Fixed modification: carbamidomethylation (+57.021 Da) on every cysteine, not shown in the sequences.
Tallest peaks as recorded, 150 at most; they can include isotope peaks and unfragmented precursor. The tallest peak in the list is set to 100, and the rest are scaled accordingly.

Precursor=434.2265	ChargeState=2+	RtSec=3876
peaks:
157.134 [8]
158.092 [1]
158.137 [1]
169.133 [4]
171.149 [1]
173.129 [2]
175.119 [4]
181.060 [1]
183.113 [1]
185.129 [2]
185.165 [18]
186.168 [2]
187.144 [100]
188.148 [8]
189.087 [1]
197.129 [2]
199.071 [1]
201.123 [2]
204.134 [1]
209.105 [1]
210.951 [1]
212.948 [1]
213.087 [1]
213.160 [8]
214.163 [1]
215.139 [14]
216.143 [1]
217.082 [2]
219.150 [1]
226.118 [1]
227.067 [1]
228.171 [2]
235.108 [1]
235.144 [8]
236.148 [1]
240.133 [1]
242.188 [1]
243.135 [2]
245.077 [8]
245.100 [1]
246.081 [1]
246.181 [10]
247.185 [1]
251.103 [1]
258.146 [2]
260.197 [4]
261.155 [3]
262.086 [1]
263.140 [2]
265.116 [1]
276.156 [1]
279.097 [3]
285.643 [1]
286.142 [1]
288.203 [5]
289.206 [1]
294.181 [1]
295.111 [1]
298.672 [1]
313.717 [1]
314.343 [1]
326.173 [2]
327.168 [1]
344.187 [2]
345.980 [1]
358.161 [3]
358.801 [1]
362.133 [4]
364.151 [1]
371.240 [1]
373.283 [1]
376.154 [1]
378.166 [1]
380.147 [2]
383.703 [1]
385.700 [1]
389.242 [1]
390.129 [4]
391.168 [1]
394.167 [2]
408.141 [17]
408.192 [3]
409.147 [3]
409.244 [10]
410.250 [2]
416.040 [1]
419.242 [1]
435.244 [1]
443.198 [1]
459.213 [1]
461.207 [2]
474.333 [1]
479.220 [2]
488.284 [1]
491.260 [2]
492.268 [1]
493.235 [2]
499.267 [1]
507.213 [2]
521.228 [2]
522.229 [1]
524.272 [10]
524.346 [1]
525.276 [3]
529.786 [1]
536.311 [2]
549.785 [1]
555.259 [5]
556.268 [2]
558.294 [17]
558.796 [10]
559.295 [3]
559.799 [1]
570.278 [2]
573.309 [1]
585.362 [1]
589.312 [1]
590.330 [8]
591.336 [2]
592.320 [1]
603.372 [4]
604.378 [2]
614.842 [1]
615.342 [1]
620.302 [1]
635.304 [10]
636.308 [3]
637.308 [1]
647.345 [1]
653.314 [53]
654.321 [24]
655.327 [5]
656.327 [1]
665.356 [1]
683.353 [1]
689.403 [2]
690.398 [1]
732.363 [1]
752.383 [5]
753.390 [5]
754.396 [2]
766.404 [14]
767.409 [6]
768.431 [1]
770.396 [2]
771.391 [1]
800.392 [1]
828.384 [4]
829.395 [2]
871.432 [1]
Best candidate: TLEDYVK
Posterior probability: 98%
Mods: none | Chemical formula: C39H62N8O14 | Calculated monoisotopic mass: 866.4385 Da | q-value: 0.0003 | Protein: Uncharacterized protein aq_2088 (aq_2088, O67861) | Location: 145-151 | Organism: Aquifex aeolicus
Assigned peaks: a2 187.144, y5 653.314, y5 iso1 654.321, int EDY 408.141, b2 215.139, y6 766.404, y5-H2O 635.304, y4 524.272, y2 246.181, y3 409.244, int ED 245.077, a2 iso1 188.148, int YV-CO 235.144, y6 iso1 767.409, y5 iso2 655.327, int EDY-H2O 390.129, int EDY iso1 409.147, y5-H2O iso1 636.308, int DY 279.097, y4 iso1 525.276, int LED 358.161, b2-H2O 197.129, int LE 243.135, y3 iso1 410.250, b3-H2O 326.173, y2-H2O 228.171, int YV 263.140, int LEDY 521.228, int ED-CO 217.082, y6^2 383.703, b2 iso1 216.143, y2 iso1 247.185, int DY-CO 251.103, int YV-CO iso1 236.148, int DYV 378.166, y5-H2O iso2 637.308, y5 iso3 656.327, int ED-H2O 227.067, int ED iso1 246.081, b4 459.213, int LEDY iso1 522.229

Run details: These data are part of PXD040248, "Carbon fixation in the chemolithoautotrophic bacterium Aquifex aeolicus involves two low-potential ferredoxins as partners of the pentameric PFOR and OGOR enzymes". The sample was taken from Aquifex aeolicus. The proteins had been digested by trypsin. Instrument: Q Exactive; fragmentation: HCD.